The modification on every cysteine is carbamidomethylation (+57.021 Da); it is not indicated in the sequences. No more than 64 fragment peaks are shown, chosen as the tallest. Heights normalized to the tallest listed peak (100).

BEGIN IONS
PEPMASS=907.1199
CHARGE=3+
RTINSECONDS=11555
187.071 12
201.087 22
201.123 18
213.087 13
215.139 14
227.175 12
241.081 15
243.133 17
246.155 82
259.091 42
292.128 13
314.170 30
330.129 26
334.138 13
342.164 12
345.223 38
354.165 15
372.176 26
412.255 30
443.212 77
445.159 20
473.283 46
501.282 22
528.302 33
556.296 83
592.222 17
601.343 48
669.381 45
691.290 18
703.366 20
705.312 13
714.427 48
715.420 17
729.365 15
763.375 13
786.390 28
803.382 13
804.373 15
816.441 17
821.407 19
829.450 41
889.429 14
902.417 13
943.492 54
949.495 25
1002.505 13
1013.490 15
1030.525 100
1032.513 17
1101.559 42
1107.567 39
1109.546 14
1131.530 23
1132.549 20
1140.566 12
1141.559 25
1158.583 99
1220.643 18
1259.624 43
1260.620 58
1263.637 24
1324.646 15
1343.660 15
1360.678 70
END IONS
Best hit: IAEEIIFGEEEVTTGASNDLQQVAR (low); else LAEEIIFGEEEVTTGASNDLQQVAR (low)
The sequence fits with Ile and with Leu.
Observed mass: 2718.338 Da
Peak assignments for the first candidate:
187.07,GE internal
201.09,AE internal
201.12,VT internal
215.14,EI-CO internal
227.18,II internal
241.08,EE-H2O internal
243.13,EI internal
246.16,y2
259.09,EE internal
314.17,b3
330.13,AEE internal
334.14,FGE internal
345.22,y3
354.17,EEI-H2O internal
372.18,EEI internal
443.21,b4
445.16,GEEE internal
473.28,y4
528.30,a5
556.30,b5
601.34,y5
669.38,b6
714.43,y6
786.39,y15-NH3²⁺
816.44,b7
829.45,y7
943.49,y8
1002.51,b9
1013.49,y9-NH3
1030.53,y9
1101.56,y10
1140.57,y11-H2O
1141.56,y11-NH3
1158.58,y11
1259.62,y12
1260.62,y12+i
1343.66,y13-NH3
1360.68,y13

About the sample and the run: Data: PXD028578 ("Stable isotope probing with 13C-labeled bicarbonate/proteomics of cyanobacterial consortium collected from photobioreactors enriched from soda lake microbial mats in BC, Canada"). Recorded for this sample: organism: cyanobacterial consortium (Candidatus Phormidium alkaliphilum with heterotrophic bacteria); material: cell pellet; treatment: 13C-bicarbonate (2% 13C); setting: stirred photobioreactor, 16:8 h light:dark. The proteins were cleaved with trypsin. Instrument = Q Exactive; fragmentation = HCD.